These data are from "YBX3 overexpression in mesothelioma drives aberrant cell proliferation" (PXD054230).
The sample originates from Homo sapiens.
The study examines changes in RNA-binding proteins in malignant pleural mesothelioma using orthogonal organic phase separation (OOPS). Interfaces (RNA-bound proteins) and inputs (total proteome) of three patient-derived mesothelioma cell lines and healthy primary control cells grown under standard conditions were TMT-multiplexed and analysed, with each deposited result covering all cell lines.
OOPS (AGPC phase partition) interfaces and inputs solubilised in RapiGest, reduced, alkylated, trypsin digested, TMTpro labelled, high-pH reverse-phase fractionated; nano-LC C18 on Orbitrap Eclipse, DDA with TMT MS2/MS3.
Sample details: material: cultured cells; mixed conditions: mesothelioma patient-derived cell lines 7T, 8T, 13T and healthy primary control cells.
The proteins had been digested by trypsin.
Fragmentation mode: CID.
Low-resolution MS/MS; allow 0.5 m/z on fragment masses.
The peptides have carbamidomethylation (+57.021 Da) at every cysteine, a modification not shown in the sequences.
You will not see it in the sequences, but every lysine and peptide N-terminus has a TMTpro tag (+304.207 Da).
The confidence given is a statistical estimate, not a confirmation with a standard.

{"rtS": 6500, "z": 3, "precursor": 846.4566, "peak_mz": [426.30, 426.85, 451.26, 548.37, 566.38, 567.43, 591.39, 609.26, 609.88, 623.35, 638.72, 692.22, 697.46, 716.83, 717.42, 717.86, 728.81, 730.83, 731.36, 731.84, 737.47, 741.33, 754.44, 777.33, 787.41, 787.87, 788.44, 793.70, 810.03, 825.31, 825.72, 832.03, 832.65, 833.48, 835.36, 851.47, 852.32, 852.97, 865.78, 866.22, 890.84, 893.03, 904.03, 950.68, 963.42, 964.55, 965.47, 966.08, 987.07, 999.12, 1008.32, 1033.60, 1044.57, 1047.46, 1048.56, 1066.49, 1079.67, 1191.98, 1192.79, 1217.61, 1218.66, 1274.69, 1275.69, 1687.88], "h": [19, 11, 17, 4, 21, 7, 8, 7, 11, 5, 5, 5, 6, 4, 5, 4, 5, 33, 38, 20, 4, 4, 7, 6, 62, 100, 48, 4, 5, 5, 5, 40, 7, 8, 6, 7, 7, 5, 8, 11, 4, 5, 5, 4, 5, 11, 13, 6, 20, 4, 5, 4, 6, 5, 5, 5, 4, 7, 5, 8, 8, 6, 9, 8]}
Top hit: TYDTYVGIGWLIPGMDK - 99%
Elemental formula: C106[13C]14H183N21[15N]4O32S
Precursor mass error: -2.1 ppm
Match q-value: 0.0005
Protein: Peptidyl-prolyl cis-trans isomerase FKBP9 (FKBP9, O95302)
Organism: Homo sapiens
Observed mass: 2536.348 Da
Order not shown by the fragments: Y2-V6
Peak labels: y1 at 451.26 | y2 at 566.38 | y3 at 697.46 | y4 at 754.44 | y5 at 851.47 | y5^2+ at 426.30 | y6 at 964.55 | y10^2+ at 717.42 | y16^2+ at 1066.49 | b6 at 1047.46 | b8 at 1217.61 | b8^2+ at 609.26 | b9 at 1274.69 | b10^2+ at 731.36 | b11^2+ at 787.87 | y2-H2O at 548.37 | y5-H2O at 833.48 | y8-H2O^2+ at 623.35 | y2 isotope at 567.43